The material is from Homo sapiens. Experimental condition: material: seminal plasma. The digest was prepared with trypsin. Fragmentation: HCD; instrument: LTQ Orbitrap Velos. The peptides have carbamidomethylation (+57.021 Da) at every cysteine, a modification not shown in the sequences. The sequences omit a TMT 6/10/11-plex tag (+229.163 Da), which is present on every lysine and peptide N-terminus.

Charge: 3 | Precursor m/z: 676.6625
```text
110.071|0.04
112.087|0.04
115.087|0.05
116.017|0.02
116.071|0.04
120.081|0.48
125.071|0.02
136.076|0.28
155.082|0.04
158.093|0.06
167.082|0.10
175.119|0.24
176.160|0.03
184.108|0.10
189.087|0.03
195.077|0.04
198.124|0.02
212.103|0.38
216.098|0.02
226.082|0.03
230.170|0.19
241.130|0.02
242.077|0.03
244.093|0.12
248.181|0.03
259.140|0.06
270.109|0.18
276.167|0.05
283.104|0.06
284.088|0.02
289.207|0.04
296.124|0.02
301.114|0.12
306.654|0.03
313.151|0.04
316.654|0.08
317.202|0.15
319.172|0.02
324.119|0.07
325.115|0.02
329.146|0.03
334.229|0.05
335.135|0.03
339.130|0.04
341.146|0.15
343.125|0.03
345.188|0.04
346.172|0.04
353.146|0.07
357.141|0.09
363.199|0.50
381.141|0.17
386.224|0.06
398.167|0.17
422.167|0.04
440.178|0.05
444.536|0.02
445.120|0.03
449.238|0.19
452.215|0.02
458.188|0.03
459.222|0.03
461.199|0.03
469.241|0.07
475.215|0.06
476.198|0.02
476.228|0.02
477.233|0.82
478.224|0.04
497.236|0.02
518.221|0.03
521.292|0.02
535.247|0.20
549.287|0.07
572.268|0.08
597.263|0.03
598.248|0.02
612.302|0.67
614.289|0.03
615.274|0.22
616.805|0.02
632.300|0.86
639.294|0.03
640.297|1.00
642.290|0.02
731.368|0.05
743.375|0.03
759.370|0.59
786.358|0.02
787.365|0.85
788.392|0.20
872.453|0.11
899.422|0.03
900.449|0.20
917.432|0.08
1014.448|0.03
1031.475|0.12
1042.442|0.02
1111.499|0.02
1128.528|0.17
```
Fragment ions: y1 (175.119); y2 (276.167); y3 (363.199); y4 (478.224); y5 (535.247); y6 (632.300); y6^2+ (316.654); y7 (731.368); y8 (788.392); y9 (917.432); y9^2+ (459.222); y10 (1031.475); y11 (1128.528); b1 (317.202); b2 (477.233); b3 (640.297); b4 (787.365); b5 (900.449); y1-NH3 (158.093); y2-NH3 (259.140); y3-H2O (345.188); y3-NH3 (346.172); y4-NH3 (461.199); y5-NH3 (518.221); y6-H2O (614.289); y6-NH3 (615.274); y9-H2O (899.422); y10-NH3 (1014.448); y11-NH3 (1111.499); a1 (289.207); a2 (449.238); a3 (612.302); a4 (759.370); a5 (872.453); internal PG (155.082); internal PN-CO (184.108); internal ST (189.087); internal PN (212.103); internal NE-CO (216.098); internal NE-H2O (226.082); internal NE (244.093); internal PGD (270.109); internal NEG-H2O (283.104); internal NEG (301.114); internal PNE (341.146); internal PGDS (357.141); internal PNEG (398.167); internal PGDST (458.188); internal PNEGV (497.236); Imm-R-NH3 (112.087); Imm-F (120.081); Imm-Y (136.076); cleaved tag (230.170)
Proposed sequence: SCYFIPNEGVPGDSTR
How sure: 0.99
Modified residues: only the fixed ones; Molecular formula: C85[13C]4H135N22[15N]O29S; Precursor error: +1.7 ppm; Explained intensity: 85%; Cleavages seen: 15 of 15; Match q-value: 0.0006; Organism: Homo sapiens; Peptide ends: one end was not made by the enzyme; Stretches of unproven order: none